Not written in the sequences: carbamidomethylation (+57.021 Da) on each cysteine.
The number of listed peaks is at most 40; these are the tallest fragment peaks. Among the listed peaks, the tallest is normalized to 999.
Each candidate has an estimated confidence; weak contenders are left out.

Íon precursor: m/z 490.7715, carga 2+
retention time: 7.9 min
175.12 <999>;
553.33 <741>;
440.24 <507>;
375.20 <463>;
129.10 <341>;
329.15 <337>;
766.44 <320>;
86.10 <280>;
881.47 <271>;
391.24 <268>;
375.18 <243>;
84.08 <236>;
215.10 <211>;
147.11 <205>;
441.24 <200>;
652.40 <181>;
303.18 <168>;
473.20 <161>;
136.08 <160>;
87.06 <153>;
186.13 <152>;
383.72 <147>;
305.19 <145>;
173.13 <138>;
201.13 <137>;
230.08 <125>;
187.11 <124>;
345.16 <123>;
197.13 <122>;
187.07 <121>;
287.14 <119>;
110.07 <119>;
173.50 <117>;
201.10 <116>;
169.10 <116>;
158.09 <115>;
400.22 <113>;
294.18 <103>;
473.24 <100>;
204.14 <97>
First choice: VDNVLHQR (0.99)
PTMs: none
Formula: C41H69N15O13
Calculated mass: 979.5199 Da
Precursor error: +8.7 ppm
Backbone bonds with an ion: 7 of 7
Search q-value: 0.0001
Observed mass: 979.528 Da
Residues the ladder does not order: none
Marked peaks:
175.12 <999> "y1";
553.33 <741> "y4";
440.24 <507> "y3";
375.20 <463> "unknown";
129.10 <341> "unknown";
329.15 <337> "b3";
766.44 <320> "y6";
86.10 <280> "L/I immonium";
881.47 <271> "y7";
391.24 <268> "unknown";
375.18 <243> "unknown";
84.08 <236> "unknown";
215.10 <211> "b2";
147.11 <205> "unknown";
441.24 <200> "y7^2";
652.40 <181> "y5";
303.18 <168> "y2";
473.20 <161> "unknown";
136.08 <160> "unknown";
87.06 <153> "N immonium";
186.13 <152> "unknown";
383.72 <147> "y6^2";
305.19 <145> "unknown";
173.13 <138> "unknown";
201.13 <137> "unknown";
230.08 <125> "int DN";
187.11 <124> "a2";
345.16 <123> "unknown";
197.13 <122> "unknown";
187.07 <121> "unknown";
287.14 <119> "unknown";
110.07 <119> "H immonium";
173.50 <117> "unknown";
201.10 <116> "unknown";
169.10 <116> "unknown";
158.09 <115> "y1-NH3";
400.22 <113> "unknown";
294.18 <103> "unknown";
473.24 <100> "unknown";
204.14 <97> "unknown"

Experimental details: Sample from Saccharomyces cerevisiae. Experimental condition: method: nano C18 LC, Orbitrap Fusion DDA, label-free. The protein sample was treated with trypsin for digestion. The peptide ions were fragmented by HCD.